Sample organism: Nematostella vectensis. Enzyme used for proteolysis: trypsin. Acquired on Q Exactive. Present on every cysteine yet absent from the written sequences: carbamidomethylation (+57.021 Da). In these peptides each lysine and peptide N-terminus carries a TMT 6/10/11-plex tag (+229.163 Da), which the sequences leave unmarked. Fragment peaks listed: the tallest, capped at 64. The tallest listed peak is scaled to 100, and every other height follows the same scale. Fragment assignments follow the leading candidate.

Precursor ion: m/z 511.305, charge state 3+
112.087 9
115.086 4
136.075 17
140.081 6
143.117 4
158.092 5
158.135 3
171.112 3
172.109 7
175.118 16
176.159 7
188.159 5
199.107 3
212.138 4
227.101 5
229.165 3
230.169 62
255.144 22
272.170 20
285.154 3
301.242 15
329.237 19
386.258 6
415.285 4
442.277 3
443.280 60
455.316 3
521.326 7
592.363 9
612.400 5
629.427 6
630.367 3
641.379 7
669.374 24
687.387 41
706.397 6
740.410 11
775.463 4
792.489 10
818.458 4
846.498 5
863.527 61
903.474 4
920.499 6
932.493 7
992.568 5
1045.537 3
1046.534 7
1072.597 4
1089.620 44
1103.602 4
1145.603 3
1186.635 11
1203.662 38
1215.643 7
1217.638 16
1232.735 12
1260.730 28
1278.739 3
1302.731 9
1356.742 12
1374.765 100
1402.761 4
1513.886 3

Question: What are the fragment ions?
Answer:
y1 +R: 175.118
y2 +P: 272.170
y3 +K: 629.427
y4 +Y: 792.489
y5 +A: 863.527
y6 +E: 992.568
y7 +P: 1089.620
y8 +N: 1203.662
b1 +V: 329.237
b2 +N: 443.280
b4 +PE: 669.374
b5 +A: 740.410
b6 +Y: 903.474
b7 +K: 1260.730
y1-NH3: 158.092
y2-NH3: 255.144
y3-NH3: 612.400
y4-NH3: 775.463
y5-NH3: 846.498
y7-NH3: 1072.597
y8-NH3: 1186.635
a1: 301.242
a2: 415.285
a4: 641.379
a7: 1232.735
internal PE-CO: 199.107
internal PE: 227.101
internal KP: 455.316
internal YK: 521.326
internal AYK: 592.363
internal PEAYK: 818.458
R-NH3 immonium: 112.087
Y immonium: 136.075
intact tag: 230.169

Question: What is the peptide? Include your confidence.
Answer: VNPEAYKPR
Confidence: 99%
Also possible: -

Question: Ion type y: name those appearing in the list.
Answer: y1, y2, y3, y4, y5, y6, y7 and y8.

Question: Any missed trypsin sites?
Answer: None present.

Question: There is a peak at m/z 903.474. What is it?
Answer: Ion b6 is the peak at m/z 903.474: the first 6 residues (VNPEAY), charge 1+.

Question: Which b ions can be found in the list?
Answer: b1, b2, b4, b5, b6 and b7.